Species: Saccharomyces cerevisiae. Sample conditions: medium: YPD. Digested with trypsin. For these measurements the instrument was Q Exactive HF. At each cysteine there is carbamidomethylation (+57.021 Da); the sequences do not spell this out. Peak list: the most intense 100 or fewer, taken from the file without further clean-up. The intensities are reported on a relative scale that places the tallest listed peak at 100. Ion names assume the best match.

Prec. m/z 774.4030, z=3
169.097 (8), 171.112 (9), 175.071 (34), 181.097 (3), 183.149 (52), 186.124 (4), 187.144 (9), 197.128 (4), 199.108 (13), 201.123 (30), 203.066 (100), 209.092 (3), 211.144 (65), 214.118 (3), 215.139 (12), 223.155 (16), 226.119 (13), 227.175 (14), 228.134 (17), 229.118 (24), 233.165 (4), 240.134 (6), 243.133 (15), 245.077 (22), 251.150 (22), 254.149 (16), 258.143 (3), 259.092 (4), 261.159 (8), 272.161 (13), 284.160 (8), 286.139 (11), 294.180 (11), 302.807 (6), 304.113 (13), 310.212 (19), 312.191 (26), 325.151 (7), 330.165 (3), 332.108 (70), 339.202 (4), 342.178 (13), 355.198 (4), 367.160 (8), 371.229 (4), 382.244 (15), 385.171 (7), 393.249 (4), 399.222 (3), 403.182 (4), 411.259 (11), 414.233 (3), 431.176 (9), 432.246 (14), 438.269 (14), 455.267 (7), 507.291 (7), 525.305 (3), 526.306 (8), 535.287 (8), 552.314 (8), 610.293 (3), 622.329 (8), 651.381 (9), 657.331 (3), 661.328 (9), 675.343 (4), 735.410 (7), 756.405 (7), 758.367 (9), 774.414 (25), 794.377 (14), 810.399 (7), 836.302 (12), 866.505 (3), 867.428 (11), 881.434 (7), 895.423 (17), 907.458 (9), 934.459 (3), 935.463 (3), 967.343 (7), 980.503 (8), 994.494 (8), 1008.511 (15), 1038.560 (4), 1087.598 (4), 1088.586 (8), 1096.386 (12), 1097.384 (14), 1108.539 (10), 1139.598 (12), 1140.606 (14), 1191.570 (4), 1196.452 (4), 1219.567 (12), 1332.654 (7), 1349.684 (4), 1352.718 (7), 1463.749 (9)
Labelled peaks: 382.244 [y3 +HIL], 866.505 [y7], 1038.560 [y9 +GD], 1139.598 [y10 +T], 1352.718 [y12 +NV], 203.066 [b2 +SD], 332.108 [b3 +E], 431.176 [b4 +V], 227.175 [y2-H2O], 1463.749 [y13-NH3], 175.071 [a2], 304.113 [a3], 403.182 [a4], 240.134 [VTG-H2O internal], 258.143 [VTG internal], 294.180 [TPL-H2O internal], 310.212 [PLV internal], 312.191 [TPL internal], 330.165 [EVT internal], 342.178 [VQN internal], 411.259 [VTPL internal], 438.269 [PLVQ internal], 552.314 [PLVQN internal], 651.381 [PLVQNV internal], 1140.606 [y10 M+1]
Likeliest peptide: SDEVTPLVQNVTGDKENLHIL
Estimated confidence: high, 90%
Other contenders: n/a
Chemical formula: C100H165N27O36
Calculated mass: 2320.1911 Da
Precursor mass error: -1.7 ppm
Intensity explained: 36%
Backbone bonds with an ion: 8 of 20
Observed mass: 2320.187 Da
Peptide ends: one end was not made by the enzyme
Stretches of unproven order: S1-D2, T5-Q9, N10-V11, G13-D14, K15-L18, H19-L21